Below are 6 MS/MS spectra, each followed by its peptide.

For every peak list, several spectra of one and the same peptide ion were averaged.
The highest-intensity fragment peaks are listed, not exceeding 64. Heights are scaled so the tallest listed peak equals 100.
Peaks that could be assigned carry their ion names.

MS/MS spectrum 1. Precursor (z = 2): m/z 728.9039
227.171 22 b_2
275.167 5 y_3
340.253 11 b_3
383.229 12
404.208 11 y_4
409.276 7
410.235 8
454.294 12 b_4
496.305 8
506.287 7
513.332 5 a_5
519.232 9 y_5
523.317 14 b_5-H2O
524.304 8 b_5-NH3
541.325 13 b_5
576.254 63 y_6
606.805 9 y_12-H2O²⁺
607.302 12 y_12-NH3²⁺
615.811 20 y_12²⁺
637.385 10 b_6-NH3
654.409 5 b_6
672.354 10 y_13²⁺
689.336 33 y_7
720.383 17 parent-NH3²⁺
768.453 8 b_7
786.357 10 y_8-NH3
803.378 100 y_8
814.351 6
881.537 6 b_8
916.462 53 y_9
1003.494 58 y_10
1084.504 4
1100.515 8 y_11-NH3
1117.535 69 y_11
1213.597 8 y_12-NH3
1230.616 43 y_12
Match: LLLNSINIGDEGAK, probability 0.99
Molecular formula: C63H109N17O22

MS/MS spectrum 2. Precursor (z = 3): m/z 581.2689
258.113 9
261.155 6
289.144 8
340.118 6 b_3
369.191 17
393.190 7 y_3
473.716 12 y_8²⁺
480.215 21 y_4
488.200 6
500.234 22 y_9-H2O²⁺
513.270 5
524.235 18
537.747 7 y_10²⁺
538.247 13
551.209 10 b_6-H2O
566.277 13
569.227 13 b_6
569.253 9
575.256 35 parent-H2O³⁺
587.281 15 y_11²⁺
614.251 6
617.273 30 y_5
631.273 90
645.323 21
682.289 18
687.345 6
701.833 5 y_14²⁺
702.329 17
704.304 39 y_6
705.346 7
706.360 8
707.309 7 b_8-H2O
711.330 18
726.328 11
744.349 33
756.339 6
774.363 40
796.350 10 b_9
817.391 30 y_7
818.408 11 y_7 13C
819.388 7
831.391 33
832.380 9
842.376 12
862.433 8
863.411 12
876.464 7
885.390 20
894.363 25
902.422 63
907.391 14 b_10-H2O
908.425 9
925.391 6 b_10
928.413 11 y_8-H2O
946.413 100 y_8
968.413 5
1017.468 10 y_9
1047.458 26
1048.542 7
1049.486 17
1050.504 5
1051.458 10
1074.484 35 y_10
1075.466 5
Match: N(deam)HSGTAVGAELSHSMSR, probability 0.99
Molecular formula: C69H112N24O27S; Taxon: Zea mays

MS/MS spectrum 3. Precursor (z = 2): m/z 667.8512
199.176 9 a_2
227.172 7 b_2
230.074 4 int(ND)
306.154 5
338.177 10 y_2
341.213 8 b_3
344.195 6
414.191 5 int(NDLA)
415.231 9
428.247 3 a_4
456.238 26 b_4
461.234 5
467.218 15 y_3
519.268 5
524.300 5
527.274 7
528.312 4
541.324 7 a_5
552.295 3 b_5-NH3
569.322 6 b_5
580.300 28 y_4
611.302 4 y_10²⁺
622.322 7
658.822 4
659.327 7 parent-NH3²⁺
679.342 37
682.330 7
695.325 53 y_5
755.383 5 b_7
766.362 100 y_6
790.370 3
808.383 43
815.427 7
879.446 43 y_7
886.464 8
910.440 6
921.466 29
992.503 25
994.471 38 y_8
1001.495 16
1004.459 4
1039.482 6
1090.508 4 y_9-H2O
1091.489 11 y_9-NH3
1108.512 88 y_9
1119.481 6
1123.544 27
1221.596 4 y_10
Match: LINDLADIEYR, probability 0.99
Molecular formula: C59H95N15O20

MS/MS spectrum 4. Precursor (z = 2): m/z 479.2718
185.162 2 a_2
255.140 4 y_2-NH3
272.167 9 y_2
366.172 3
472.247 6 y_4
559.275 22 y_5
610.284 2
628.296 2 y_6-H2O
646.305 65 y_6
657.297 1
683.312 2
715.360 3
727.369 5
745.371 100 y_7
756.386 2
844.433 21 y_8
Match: LVVSSAEPR, probability 0.99
Molecular formula: C41H72N12O14

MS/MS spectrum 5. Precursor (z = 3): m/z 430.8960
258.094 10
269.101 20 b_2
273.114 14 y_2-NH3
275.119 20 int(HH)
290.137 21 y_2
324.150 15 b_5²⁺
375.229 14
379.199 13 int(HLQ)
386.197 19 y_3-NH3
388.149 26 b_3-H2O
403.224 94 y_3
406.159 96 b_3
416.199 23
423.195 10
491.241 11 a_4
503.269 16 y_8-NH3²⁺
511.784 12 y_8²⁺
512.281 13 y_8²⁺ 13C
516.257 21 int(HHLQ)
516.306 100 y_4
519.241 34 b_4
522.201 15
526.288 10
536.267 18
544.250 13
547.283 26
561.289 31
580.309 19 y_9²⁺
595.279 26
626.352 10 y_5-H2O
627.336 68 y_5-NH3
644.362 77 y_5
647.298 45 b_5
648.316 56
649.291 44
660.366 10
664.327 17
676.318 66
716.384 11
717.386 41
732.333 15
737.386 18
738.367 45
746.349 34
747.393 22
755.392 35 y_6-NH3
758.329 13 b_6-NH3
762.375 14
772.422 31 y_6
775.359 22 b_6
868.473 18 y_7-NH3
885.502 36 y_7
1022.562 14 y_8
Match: MHHLQQLLDR, probability 0.99
Molecular formula: C55H91N19O15S

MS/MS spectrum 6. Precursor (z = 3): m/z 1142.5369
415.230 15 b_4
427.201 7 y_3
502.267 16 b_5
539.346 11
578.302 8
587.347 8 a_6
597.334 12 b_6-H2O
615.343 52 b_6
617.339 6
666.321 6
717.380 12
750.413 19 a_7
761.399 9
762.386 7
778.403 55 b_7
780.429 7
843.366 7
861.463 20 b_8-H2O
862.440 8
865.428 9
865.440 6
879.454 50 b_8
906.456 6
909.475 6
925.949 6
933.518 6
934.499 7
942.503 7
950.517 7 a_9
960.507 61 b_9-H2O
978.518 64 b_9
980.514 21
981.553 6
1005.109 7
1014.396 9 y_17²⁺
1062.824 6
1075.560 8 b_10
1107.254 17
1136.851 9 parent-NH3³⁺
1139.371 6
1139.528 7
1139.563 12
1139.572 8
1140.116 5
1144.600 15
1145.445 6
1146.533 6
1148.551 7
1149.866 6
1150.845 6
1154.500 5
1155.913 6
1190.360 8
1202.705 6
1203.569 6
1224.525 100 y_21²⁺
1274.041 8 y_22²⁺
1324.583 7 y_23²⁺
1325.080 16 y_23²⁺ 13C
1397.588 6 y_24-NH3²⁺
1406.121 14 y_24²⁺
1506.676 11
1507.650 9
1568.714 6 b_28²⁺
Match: MLGLSLYTVPPLLSQPEEAMDFC(cam)PGHDHDR, probability 0.90
Molecular formula: C150H229N39O47S3

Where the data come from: Organism of origin: Zea mays. Tandem mass spectra were obtained by CID.